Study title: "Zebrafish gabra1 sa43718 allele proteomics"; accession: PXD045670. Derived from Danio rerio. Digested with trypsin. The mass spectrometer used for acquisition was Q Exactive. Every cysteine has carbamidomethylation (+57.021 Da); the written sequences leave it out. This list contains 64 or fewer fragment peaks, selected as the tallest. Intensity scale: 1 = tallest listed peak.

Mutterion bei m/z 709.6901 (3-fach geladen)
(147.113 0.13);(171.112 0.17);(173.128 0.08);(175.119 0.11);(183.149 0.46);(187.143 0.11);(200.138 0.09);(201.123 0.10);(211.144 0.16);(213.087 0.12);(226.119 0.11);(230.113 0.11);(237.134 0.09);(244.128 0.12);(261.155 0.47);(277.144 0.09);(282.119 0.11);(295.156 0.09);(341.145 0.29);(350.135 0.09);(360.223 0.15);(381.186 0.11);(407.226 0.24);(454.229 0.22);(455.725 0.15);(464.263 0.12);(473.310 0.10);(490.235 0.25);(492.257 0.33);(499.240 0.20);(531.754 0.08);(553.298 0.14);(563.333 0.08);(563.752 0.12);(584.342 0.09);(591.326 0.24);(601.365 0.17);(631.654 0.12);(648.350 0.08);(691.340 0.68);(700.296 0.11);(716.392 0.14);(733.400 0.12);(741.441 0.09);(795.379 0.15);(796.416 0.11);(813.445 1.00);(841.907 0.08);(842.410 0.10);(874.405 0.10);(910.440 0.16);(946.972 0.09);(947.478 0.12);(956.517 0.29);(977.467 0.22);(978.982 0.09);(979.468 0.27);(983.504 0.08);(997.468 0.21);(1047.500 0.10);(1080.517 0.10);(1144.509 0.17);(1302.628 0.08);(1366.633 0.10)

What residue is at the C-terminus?
Lysine [K].

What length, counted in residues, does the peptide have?
The peptide is 20 residues long.

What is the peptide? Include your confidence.
AVPLSGHVGFDSM(ox)PDQLVNK
Confidence in the match: almost certain

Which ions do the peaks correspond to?
147.11 [y1], 171.11 [b2], 244.13 [y2-NH3], 261.16 [y2], 282.12 [internal SGH], 341.15 [internal PDQ], 350.14 [internal FDS], 360.22 [y3], 381.19 [internal SGHV], 407.23 [y7 2+], 454.23 [internal PDQL], 473.31 [y4], 492.26 [internal PLSGH], 553.30 [internal PDQLV], 584.34 [y5-NH3], 591.33 [internal PLSGHV], 601.37 [y5], 716.39 [y6], 796.42 [y7-NH3], 813.45 [y7], 946.97 [y18-CH4SO 2+], 947.48 [y18-CH4SO 2+ 13C], 978.98 [y18 2+], 1302.63 [y12-CH4SO], 1366.63 [y12]

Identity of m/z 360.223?
Peak at m/z 360.223, assigned y3: the last 3 residues (VNK), charge 1+.